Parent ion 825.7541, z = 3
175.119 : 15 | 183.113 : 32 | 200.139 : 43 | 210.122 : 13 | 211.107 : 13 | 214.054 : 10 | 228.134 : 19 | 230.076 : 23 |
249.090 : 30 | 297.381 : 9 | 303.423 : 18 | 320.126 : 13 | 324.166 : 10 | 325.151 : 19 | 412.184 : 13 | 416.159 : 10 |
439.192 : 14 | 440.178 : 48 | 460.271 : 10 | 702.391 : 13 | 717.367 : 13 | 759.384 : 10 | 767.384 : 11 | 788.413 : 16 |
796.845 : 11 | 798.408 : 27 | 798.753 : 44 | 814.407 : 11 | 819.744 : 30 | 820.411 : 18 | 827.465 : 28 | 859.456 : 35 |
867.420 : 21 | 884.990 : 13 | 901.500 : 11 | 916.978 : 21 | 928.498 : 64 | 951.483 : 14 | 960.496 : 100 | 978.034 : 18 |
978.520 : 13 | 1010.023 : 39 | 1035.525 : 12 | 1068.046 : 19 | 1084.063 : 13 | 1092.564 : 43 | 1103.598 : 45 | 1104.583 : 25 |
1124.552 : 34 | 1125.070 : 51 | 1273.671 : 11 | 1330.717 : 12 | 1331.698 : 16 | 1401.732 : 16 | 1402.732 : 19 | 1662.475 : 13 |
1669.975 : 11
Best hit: QVNDVSDSQVM[+15.9949]VTDDRVIIAVR [fairly confident]
Modifications: oxidation on M11
Precursor mass error: -1.2 ppm
Intensity explained: 49%
Bonds covered: 7 of 21
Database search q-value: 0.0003
Species: Bacillus atrophaeus
Order taken from the database: Q1-V2, N3-D4, S8-V10, M11-V21
Matched peaks:
y1: 175.12
a2: 200.14
b2-H2O: 210.12
b2-NH3: 211.11
b2: 228.13
b3-H2O: 324.17
b3-NH3: 325.15
b4-H2O: 439.19
b4-NH3: 440.18
y12²⁺: 702.39
precursor-H2O³⁺: 819.74
y15-CH4SO²⁺: 827.47
y15²⁺: 859.46
y16²⁺: 916.98
y17-CH4SO²⁺: 928.50
y17-H2O²⁺: 951.48
y17²⁺: 960.50
y18-CH4SO²⁺: 978.03
y18²⁺: 1010.02
y20-CH4SO²⁺: 1092.56
y20²⁺: 1124.55

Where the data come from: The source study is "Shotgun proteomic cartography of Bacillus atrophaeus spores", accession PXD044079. Species sampled: Bacillus atrophaeus ATCC 9372. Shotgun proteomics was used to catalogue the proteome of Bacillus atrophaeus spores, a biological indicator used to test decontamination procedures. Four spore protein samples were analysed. Digest: trypsin. Spectrometer: Q Exactive HF.